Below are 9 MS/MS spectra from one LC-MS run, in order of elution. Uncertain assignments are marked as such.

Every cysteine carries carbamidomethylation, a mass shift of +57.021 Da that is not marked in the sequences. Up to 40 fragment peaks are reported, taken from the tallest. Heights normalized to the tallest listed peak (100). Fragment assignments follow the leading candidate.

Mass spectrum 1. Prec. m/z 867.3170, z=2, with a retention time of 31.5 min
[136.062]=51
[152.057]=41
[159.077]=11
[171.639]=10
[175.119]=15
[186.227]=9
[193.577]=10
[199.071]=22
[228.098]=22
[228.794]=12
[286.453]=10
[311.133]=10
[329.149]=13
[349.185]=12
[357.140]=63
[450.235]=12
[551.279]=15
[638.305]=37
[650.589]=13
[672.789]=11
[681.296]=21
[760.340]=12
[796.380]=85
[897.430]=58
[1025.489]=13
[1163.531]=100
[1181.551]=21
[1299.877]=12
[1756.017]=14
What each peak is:
m/z 159.077: b2
m/z 175.119: y1
m/z 228.098: b3-H3PO4
m/z 349.185: y3
m/z 357.140: b4-H3PO4
m/z 450.235: y4
m/z 551.279: y5
m/z 638.305: y6
m/z 796.380: y8
m/z 897.430: y9
m/z 1025.489: y10
m/z 1181.551: y12-H3PO4
Peptide candidates:
1) TGS(ph)ESS(ph)QTGTSTTSSR	60%
2) TGS(ph)ES(ph)SQTGTSTTSSR	35%
Localization is not certain.
From protein: Eukaryotic translation initiation factor 4B (EIF4B, P23588) | Species: Homo sapiens

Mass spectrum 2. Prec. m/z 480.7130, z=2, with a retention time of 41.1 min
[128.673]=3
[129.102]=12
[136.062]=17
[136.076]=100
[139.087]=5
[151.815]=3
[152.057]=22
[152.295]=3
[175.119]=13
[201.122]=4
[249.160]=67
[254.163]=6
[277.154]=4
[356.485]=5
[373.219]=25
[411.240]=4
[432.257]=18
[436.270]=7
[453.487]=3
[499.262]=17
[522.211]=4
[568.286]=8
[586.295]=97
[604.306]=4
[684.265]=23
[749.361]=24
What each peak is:
m/z 136.076: Y immonium
m/z 175.119: y1
m/z 249.160: a2
m/z 277.154: b2
m/z 373.219: y3
m/z 499.262: y5-H3PO4
m/z 522.211: y4-H2O
m/z 586.295: y6-H3PO4
m/z 684.265: y6
m/z 749.361: y7-H3PO4
Peptide candidates:
1) LYSGS(ph)PTR	95%
Modified residues: phosphorylation on S5 | Error: +0.1 ppm | From protein: GATOR2 complex protein WDR59 (WDR59, Q6PJI9) | Species: Homo sapiens

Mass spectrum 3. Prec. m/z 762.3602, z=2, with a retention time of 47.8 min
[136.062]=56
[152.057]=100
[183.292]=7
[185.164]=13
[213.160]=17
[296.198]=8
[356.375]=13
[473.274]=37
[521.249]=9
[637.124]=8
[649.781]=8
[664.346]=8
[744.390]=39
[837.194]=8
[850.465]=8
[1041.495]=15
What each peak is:
m/z 185.164: a2
m/z 213.160: b2
m/z 296.198: b3-H2O
m/z 473.274: y5
m/z 521.249: y11-H3PO4^2
m/z 744.390: y8
m/z 1041.495: y11-H3PO4
Peptide candidates:
1) VLTANS(ph)NPSSPSAAK	85%
2) something else	15%
Modified residues: phosphorylation on S6 | Error: +2.0 ppm | From protein: MRG/MORF4L-binding protein (MRGBP, Q9NV56) | Species: Homo sapiens

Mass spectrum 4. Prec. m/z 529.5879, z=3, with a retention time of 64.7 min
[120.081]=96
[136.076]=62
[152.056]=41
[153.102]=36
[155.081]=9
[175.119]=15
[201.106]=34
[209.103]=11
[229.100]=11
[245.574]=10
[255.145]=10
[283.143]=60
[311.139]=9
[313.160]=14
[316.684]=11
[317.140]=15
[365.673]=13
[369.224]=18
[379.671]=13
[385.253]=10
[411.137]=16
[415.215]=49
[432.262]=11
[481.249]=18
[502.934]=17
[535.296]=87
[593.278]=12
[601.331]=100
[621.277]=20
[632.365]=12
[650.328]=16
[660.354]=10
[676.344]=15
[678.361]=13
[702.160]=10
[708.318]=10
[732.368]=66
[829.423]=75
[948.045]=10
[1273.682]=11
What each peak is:
m/z 175.119: y1
m/z 255.145: y2-NH3
m/z 311.139: b5^2
m/z 313.160: b3-H3PO4
m/z 379.671: b6^2
m/z 385.253: y3
m/z 411.137: b3
m/z 415.215: y7^2
m/z 593.278: a5
m/z 601.331: y5
m/z 621.277: b5
m/z 660.354: b6-H3PO4
m/z 732.368: y6
m/z 829.423: y7
Peptide candidates:
1) SRS(ph)PLHPMSEIPR	70%
2) S(ph)RSPLHPMSEIPR	25%
Localization is not certain.
From protein: E3 ubiquitin-protein ligase RLIM (RLIM, Q9NVW2) | Species: Homo sapiens

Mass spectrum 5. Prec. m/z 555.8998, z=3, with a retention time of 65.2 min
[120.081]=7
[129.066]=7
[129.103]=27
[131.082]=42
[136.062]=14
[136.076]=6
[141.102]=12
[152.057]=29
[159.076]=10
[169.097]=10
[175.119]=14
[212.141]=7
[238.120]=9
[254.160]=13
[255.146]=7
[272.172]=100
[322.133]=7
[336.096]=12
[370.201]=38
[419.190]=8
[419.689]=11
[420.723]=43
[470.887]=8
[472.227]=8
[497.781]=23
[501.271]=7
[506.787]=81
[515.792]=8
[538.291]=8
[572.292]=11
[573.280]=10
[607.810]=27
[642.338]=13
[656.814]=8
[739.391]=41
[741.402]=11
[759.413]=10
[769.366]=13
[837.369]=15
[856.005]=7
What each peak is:
m/z 131.082: a2
m/z 141.102: int(AP-CO)
m/z 159.076: b2
m/z 169.097: int(AP)
m/z 175.119: y1
m/z 238.120: b3-H2O
m/z 254.160: y2-H2O
m/z 255.146: y2-NH3
m/z 272.172: y2
m/z 336.096: int(PAS(ph))
m/z 370.201: y7-H3PO4^2
m/z 419.190: y7^2
m/z 642.338: y6-H3PO4
m/z 739.391: y7-H3PO4
m/z 837.369: y7
Peptide candidates:
1) SAPAS(ph)PTHPGLMS(ph)PR	75%
2) SAPASPT(ph)HPGLMS(ph)PR	10%
3) S(ph)APASPTHPGLMS(ph)PR	5%
Localization is not certain.
From protein: Forkhead box protein K1 (FOXK1, P85037) | Species: Homo sapiens

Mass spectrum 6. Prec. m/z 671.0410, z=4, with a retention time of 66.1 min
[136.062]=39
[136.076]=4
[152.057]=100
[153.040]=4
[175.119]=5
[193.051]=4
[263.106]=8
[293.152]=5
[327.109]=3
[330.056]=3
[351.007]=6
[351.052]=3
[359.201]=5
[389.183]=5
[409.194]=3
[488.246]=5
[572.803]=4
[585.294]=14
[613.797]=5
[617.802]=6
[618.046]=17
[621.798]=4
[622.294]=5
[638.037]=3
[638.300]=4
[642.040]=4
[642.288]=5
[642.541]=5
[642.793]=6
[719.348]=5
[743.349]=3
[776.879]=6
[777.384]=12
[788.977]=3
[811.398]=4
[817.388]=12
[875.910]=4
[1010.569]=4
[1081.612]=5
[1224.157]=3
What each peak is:
m/z 136.076: Y immonium
m/z 175.119: y1
m/z 293.152: y5^2
m/z 359.201: y3
m/z 409.194: y7-H3PO4^2
m/z 488.246: y4
m/z 585.294: y5
m/z 622.294: b5
m/z 776.879: y13-H3PO4^2
m/z 817.388: y7-H3PO4
Peptide candidates:
1) QQDLHLES(ph)PQRQPEYS(ph)PESPR	90%
Modified residues: phosphorylation on S8 and phosphorylation on S16 | Error: +1.1 ppm | From protein: Coiled-coil domain-containing protein 86 (CCDC86, Q9H6F5) | Species: Homo sapiens

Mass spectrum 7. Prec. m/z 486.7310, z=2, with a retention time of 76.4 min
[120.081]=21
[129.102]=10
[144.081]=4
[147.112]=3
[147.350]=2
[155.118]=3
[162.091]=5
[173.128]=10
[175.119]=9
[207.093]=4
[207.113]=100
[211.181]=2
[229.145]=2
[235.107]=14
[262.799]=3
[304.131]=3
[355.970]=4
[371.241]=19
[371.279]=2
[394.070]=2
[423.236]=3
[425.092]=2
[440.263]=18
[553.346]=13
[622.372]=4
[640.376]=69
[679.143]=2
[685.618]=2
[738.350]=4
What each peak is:
m/z 120.081: F immonium
m/z 175.119: y1
m/z 207.113: a2
m/z 235.107: b2
m/z 304.131: b3-H2O
m/z 371.241: y3
m/z 440.263: y4-H3PO4
m/z 553.346: y5-H3PO4
m/z 640.376: y6-H3PO4
m/z 738.350: y6
Peptide candidates:
1) SFSIS(ph)PVR	95%
Modified residues: phosphorylation on S5 | Error: -0.3 ppm | From protein: Protein SON (SON, P18583) | Species: Homo sapiens

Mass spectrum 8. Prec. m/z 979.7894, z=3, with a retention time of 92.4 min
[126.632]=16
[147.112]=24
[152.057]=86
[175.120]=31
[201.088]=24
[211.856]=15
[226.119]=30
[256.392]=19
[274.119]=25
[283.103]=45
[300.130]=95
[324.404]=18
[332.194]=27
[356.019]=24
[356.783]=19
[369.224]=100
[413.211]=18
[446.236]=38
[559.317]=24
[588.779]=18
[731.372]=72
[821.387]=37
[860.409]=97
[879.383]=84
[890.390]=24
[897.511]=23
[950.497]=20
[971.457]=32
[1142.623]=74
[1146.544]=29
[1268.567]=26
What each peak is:
m/z 147.112: y1
m/z 201.088: int(AE)
m/z 283.103: b3-NH3
m/z 300.130: b3
m/z 332.194: y3
m/z 413.211: b4
m/z 446.236: y4
m/z 559.317: y5
m/z 731.372: y7
m/z 860.409: y8
m/z 971.457: y9-NH3
m/z 1268.567: y11
Peptide candidates:
1) NGQLSTINGVAEQDELS(ph)LQEGDLNGQK	80%
2) NGQLS(ph)TINGVAEQDELSLQEGDLNGQK	5%
3) something else	15%
Localization is not certain.
From protein: A-kinase anchor protein 12 (AKAP12, Q02952) | Species: Homo sapiens

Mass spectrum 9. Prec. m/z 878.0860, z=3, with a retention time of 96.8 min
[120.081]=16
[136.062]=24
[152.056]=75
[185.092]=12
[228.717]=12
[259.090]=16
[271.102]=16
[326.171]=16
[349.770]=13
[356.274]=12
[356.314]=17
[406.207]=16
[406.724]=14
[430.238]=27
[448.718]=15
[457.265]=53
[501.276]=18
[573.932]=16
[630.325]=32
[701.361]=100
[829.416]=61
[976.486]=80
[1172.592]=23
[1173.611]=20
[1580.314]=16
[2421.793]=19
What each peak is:
m/z 120.081: F immonium
m/z 185.092: int(SP)
m/z 271.102: b3-H3PO4
m/z 406.207: y8-H2O^2
m/z 430.238: y4
m/z 501.276: y5
m/z 630.325: y6
m/z 701.361: y7
m/z 829.416: y8
m/z 976.486: y9
m/z 1172.592: y11
Peptide candidates:
1) S(ph)NSAPLIHGLSDTSPVFQAEAPSAR	30%
2) SNSAPLIHGLSDTS(ph)PVFQAEAPSAR	30%
3) SNS(ph)APLIHGLSDTSPVFQAEAPSAR	20%
4) SNSAPLIHGLS(ph)DTSPVFQAEAPSAR	5%
5) something else	15%
Localization is not certain.
From protein: PPP2R1A-PPP2R2A-interacting phosphatase regulator 1 (PABIR1, Q96E09) | Species: Homo sapiens

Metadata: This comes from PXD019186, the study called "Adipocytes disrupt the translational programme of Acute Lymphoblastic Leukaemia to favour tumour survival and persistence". Sampled organism(s): Homo sapiens. Sample details: strain: Nalm-6; material: leukaemia cells isolated from co-culture; health: acute lymphoblastic leukaemia; medium: RPMI 1640 with 10% FBS; extract: phosphopeptides (TiO2 enrichment). Protein digestion was performed with trypsin. Fragmentation: HCD; instrument: Q Exactive.